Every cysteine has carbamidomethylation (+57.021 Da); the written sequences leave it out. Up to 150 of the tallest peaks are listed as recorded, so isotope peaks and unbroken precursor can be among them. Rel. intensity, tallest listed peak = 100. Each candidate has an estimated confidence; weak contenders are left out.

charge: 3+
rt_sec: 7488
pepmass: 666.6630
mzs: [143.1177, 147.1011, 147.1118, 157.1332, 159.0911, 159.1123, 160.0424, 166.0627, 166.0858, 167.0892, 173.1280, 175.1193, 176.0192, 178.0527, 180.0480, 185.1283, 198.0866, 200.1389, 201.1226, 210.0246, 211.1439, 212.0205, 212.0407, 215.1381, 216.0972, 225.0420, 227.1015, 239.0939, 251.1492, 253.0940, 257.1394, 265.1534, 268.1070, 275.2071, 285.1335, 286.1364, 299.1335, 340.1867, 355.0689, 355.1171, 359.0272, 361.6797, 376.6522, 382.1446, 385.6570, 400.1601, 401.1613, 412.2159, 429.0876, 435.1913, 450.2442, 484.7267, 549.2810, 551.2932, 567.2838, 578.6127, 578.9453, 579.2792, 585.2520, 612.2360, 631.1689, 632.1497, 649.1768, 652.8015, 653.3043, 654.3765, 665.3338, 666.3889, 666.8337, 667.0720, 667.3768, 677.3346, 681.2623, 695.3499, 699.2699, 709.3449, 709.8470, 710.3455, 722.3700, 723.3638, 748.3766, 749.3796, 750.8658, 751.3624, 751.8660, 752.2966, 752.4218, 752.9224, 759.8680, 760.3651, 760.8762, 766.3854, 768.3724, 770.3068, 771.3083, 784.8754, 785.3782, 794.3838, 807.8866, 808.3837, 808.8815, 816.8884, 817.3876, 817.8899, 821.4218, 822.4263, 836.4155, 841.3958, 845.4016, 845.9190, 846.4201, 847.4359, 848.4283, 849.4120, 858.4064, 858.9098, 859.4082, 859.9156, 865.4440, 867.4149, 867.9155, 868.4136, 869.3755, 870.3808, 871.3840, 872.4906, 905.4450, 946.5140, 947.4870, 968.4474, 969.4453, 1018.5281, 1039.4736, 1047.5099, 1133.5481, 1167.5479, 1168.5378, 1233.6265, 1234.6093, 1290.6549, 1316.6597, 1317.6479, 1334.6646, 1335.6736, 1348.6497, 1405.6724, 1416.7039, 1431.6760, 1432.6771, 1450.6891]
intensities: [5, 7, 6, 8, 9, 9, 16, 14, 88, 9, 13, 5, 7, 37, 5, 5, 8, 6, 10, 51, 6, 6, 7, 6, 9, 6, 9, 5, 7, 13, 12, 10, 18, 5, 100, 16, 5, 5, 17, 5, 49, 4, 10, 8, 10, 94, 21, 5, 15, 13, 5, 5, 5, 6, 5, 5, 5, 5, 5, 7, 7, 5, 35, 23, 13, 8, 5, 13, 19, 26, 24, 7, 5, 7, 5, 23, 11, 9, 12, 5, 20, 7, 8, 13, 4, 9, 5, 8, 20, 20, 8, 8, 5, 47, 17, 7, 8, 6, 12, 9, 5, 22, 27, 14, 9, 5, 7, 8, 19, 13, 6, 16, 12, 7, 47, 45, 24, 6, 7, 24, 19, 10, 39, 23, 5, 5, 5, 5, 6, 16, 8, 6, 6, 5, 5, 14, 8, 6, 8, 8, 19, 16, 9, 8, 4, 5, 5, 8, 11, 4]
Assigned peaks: y(1) (166.0858) | y(1)+i (167.0892) | internal TV-28 (173.1280) | internal TN-18 (198.0866) | internal TV (201.1226) | internal LT (215.1381) | internal TN (216.0972) | internal HL (251.1492) | internal HD (253.0940) | a(2) (257.1394) | y(2) (265.1534) | b(2) (285.1335) | b(2)+i (286.1364) | b(7)-18^2 (376.6522) | b(7)^2 (385.6570) | b(3) (400.1601) | b(3)+i (401.1613) | b(8)^2 (435.1913) | internal AQHL (450.2442) | b(9)^2 (484.7267) | b(5) (612.2360) | b(12)^2 (652.8015) | b(12)^2+i (653.3043) | b(6)-18 (681.2623) | b(6) (699.2699) | b(13)^2 (709.3449) | b(13)^2+i (709.8470) | b(13)^2+2i (710.3455) | b(14)-18^2 (750.8658) | b(14)-18^2+i (751.3624) | b(14)-18^2+2i (751.8660) | b(7)-18 (752.2966) | b(14)^2 (759.8680) | b(14)^2+i (760.3651) | b(7) (770.3068) | b(7)+i (771.3083) | b(15)-18^2 (807.8866) | b(15)-18^2+i (808.3837) | b(15)-18^2+2i (808.8815) | b(15)^2 (816.8884) | b(15)^2+i (817.3876) | b(15)^2+2i (817.8899) | b(16)-18^2 (858.4064) | b(16)-18^2+i (858.9098) | b(16)-18^2+2i (859.4082) | b(16)-18^2+3i (859.9156) | b(16)^2 (867.4149) | b(16)^2+i (867.9155) | b(16)^2+2i (868.4136) | b(8) (869.3755) | b(8)+i (870.3808) | b(8)+2i (871.3840) | b(9) (968.4474) | b(9)+i (969.4453) | b(10) (1039.4736) | b(11) (1167.5479)
Hits:
- FHDPDSAVVAQHLTNTVF | very high
Modifications: none; Formula: C90H132N24O28; Precursor mass error: +1.4 ppm; Share of listed intensity explained: 54%; Bond coverage: 15 of 17; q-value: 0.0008; Neutral mass: 1996.967 Da; Termini: one end was not made by the enzyme; Residues whose order the peaks leave open: F1-H2, P4-D5

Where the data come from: Species listed for the study: Homo sapiens and Mus musculus. Digestion was done with trypsin. Source instrument: Q Exactive.